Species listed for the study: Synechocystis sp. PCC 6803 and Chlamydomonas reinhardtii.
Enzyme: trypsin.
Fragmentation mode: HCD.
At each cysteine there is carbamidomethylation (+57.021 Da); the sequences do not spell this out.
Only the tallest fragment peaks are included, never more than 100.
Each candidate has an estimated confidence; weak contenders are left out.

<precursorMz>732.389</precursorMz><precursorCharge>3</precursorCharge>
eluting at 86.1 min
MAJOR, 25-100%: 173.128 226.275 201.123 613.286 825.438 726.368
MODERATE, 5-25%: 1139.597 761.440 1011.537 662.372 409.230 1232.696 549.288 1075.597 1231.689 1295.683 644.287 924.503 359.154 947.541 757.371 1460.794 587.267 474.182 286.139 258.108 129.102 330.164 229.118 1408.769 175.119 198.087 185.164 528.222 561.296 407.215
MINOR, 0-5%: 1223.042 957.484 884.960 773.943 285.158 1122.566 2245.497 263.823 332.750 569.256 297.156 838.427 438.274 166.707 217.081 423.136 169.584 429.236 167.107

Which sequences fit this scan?
TVIDTAADLGVQSVVIGM[+15.9949]PHR
Probability: 0.99
Other possibilities: none

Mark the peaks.
173.128 a2; 175.119 y1; 201.123 b2; 217.081 int DT; 229.118 int ID; 258.108 int AAD; 286.139 int DLG; 330.164 int IDT; 359.154 int DTAA; 409.230 y3; 429.236 b4; 549.288 y5-CH4SO; 561.296 y10-H2O++; 613.286 y5; 662.372 y6-CH4SO; 726.368 y6; 761.440 y7-CH4SO; 825.438 y7; 924.503 y8; 947.541 y9-CH4SO; 957.484 b10; 1011.537 y9; 1075.597 y10-CH4SO; 1122.566 y10-NH3; 1139.597 y10; 1231.689 y12-CH4SO; 1232.696 y12-CH4SO M+1; 1295.683 y12; 1408.769 y13

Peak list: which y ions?
y1, y3, y5, y6, y7, y8, y9, y10, y12 and y13.